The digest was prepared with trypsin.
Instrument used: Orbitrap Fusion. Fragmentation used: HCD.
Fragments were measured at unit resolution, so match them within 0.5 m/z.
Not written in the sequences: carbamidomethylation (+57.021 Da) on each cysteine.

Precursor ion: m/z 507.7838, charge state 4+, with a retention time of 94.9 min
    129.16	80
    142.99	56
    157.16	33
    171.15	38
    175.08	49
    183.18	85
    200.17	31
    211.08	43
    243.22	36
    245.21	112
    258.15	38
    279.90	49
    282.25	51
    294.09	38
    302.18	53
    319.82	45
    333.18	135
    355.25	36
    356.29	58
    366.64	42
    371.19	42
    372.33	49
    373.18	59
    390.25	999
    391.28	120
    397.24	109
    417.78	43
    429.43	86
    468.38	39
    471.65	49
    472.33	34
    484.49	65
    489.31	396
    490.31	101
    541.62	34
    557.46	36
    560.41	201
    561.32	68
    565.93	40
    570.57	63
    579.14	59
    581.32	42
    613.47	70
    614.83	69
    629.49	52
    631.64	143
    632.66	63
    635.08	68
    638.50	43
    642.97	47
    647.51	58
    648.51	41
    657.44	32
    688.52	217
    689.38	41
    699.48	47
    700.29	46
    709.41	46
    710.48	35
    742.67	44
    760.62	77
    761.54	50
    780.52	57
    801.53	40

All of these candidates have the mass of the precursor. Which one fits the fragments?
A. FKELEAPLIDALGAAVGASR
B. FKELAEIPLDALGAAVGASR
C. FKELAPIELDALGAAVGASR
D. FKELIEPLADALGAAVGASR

D - FKELIEPLADALGAAVGASR.

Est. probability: 99%
Marked peaks: y2-NH3 or y5(2+) at 245.21; y3 at 333.18; y4 at 390.25; y4 isotope at 391.28; b7(2+) at 429.43; y5 at 489.31; y5 isotope at 490.31; y6 at 560.41; y6 isotope at 561.32; y7 or b5 at 631.64; y8 at 688.52; y8 isotope at 689.38; b6 at 760.62; y9 at 801.53